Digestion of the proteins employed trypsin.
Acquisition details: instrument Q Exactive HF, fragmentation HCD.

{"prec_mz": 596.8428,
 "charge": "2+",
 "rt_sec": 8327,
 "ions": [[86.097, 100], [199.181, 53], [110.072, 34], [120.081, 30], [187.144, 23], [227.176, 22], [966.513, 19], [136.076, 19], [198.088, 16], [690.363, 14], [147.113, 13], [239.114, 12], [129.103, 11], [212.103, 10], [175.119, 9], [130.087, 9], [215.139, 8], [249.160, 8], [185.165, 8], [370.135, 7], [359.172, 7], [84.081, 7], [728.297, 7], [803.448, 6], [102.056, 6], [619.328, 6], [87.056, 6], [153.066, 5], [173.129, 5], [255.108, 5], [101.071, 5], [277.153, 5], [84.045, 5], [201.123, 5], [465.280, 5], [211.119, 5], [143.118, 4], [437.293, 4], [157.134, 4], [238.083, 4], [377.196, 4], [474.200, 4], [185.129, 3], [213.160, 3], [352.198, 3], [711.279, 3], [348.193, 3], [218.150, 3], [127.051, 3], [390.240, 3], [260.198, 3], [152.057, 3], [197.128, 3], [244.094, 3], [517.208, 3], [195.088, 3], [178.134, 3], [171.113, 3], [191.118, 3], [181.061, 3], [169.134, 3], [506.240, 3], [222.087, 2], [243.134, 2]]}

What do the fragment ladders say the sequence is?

The precursor appears at m/z 596.8428 with charge 2+; its neutral mass is 1191.671 Da.

y fragments, read from the C-terminus, starting with one water and one proton (19.018):
y1 175.119: +156.101 = R
y3 377.196: +202.077 = possibly A + M, or D + S, or T + T (order not shown)
y4 506.240: +129.044 = E
y5 619.328: +113.088 = L/I
y6 690.363: +71.035 = A
y7 803.448: +113.085 = L/I
y8 966.513: +163.065 = Y
Gap between the last y ion and the whole peptide (MH+): 226.17 = tentatively L/I + L/I

Start at 1.007 (a proton) and follow the b series from the N-terminus:
b2 227.176: +226.169 = tentatively L/I + L/I
b3 390.240: +163.064 = Y

From these steps alone: <gap 226.169>YLALE<gap 202.077>R. Mass does not tell L from I, so L stands for either.

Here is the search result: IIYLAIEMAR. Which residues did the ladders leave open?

226.169 = II (calculated 226.168)
202.077 = MA (calculated 202.078)
Its calculated mass is 1191.669 Da, and the precursor gives 1191.671.

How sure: 0.99
Marked peaks: imm. E-18 = 84.045; imm. L/I = 86.097; imm. E = 102.056; imm. Y = 136.076; internal-LA-28 = 157.134; y1 = 175.119; internal-LA = 185.129; a2 = 199.181; internal-IE-28 = 215.139; b2 = 227.176; internal-IE = 243.134; internal-IY-28 = 249.160; internal-IY = 277.153; internal-YLA = 348.193; y3 = 377.196; b3 = 390.240; y4 = 506.240; y5 = 619.328; y6 = 690.363; y7 = 803.448; y8 = 966.513